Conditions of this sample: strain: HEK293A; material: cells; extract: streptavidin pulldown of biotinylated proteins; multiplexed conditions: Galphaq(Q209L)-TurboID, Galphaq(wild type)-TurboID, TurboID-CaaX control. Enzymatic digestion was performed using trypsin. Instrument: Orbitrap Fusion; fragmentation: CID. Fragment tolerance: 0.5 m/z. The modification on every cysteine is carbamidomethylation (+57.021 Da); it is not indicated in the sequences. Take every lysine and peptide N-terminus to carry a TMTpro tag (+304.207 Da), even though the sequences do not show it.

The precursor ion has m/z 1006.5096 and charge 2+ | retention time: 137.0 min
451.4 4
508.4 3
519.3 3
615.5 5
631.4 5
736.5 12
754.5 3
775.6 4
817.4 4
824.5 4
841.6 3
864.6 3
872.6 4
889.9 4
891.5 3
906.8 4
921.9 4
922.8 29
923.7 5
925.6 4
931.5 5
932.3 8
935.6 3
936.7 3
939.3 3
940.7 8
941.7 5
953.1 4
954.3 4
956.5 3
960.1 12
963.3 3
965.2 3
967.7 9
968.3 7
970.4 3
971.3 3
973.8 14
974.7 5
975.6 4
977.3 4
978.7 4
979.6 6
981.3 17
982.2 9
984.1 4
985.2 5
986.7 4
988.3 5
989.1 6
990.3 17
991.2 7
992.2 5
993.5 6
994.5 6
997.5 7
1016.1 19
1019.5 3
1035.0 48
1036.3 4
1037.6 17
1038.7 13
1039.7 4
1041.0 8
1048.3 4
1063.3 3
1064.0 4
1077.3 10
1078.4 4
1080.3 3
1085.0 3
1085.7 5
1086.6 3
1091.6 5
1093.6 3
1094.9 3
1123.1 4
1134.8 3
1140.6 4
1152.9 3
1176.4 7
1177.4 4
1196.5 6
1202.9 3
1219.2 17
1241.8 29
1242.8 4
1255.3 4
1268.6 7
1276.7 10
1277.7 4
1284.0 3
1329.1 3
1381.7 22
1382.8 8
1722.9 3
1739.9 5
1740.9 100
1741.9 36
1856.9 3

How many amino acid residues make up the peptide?
Number of residues: 15.

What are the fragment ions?
y5+ at 631.4 | b4+ at 736.5 | b6+ at 864.6 | y7+ at 872.6 | b7+ at 993.5 | y8+ at 1019.5 | b8+ at 1140.6 | b9+ at 1268.6 | y11+ at 1276.7 | y11+ 13C at 1277.7 | b10+ at 1381.7 | b10+ 13C at 1382.8 | b13-H2O+ at 1722.9 | b13+ at 1740.9 | b13+ 13C at 1741.9

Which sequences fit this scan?
TQSDAGEFQLPFDPR
Match confidence: firm, 98%

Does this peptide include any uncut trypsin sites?
No, none.

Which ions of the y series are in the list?
y5, y7, y8 and y11.

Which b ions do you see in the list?
b4, b6, b7, b8, b9, b10 and b13.

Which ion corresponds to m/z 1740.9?
m/z 1740.9, ion b13+, the first 13 residues (TQSDAGEFQLPFD), charge 1+.